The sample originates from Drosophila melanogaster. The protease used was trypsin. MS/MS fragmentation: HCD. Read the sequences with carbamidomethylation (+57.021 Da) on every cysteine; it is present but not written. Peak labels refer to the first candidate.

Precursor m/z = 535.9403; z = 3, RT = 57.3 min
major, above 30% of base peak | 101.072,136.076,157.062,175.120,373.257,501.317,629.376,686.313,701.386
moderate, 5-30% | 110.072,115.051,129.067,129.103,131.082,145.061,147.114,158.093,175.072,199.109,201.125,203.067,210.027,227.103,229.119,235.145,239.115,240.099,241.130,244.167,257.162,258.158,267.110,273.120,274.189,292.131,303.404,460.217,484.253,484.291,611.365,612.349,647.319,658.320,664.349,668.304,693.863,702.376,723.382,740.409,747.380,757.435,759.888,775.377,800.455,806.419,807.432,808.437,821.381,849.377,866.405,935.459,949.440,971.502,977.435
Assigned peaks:
101.072  immonium Q
136.076  immonium Y
158.093  y1-NH3
175.072  a2
175.120  y1
199.109  int PE-CO
203.067  b2
227.103  int PE
257.162  y2-NH3
258.158  int TR
274.189  y2
292.131  int YQ
373.257  y3
460.217  b4
484.253  int TRPE
484.291  y4-NH3
501.317  y4
612.349  y5-NH3
629.376  y5
658.320  a6
668.304  b6-H2O
686.313  b6
693.863  y11-NH3^2+
702.376  y11^2+
740.409  y6-NH3
757.435  y6
759.888  y12^2+
821.381  a7
849.377  b7
949.440  a8
977.435  b8
Interpretation: SDTRPEYQQQVVR
Estimated probability: 99%
Elemental formula: C67H108N22O24
Precursor mass error: +5.2 ppm
Matched intensity: 65%
Cleavages seen: 10 of 12
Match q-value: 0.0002
From protein: SD01848p (CPT2, Q8MQY1)
Protein's organism: Drosophila melanogaster
Neutral mass: 1604.799 Da
Stretches of unproven order: T3-R4, P5-E6